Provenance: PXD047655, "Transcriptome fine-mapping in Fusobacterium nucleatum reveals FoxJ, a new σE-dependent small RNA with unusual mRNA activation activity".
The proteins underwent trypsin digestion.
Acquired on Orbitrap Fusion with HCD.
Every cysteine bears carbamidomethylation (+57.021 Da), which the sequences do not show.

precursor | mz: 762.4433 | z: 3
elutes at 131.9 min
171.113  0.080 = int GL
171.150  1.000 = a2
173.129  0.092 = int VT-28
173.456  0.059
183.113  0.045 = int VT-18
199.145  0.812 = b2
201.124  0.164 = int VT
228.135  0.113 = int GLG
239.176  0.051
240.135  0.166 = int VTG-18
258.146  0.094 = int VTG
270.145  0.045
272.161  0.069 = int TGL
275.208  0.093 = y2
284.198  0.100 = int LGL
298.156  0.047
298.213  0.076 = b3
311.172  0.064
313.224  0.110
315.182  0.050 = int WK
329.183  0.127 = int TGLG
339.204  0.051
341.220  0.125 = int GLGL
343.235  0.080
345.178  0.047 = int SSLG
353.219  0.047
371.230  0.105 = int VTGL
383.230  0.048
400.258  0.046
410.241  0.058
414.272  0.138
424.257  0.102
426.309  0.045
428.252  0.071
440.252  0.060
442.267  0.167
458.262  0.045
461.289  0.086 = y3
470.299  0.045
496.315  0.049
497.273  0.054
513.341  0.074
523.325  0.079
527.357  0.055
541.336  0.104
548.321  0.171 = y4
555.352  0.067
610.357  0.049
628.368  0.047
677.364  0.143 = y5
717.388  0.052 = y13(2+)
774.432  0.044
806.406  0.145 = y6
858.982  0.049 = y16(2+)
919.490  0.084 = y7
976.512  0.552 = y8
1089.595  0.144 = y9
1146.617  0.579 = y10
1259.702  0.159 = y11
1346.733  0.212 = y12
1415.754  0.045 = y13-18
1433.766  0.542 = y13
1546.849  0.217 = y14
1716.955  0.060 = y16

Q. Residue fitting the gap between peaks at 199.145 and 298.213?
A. The observed gap, 99.068, agrees with the residue mass of valine (V), 99.068.

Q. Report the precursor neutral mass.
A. It comes to 2284.308 Da, via (m/z − 1.00728) × 3.

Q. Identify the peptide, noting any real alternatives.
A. VVVTGLGLISSLGIGLEESWKK (confidence 0.99)

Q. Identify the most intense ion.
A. At m/z 171.150 the ion is a2, which denotes the first 2 residues (VV), charge 1+, minus CO.

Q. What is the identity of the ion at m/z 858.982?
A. The annotation at m/z 858.982 is y16(2+), which stands for the last 16 residues (GLISSLGIGLEESWKK), charge 2+.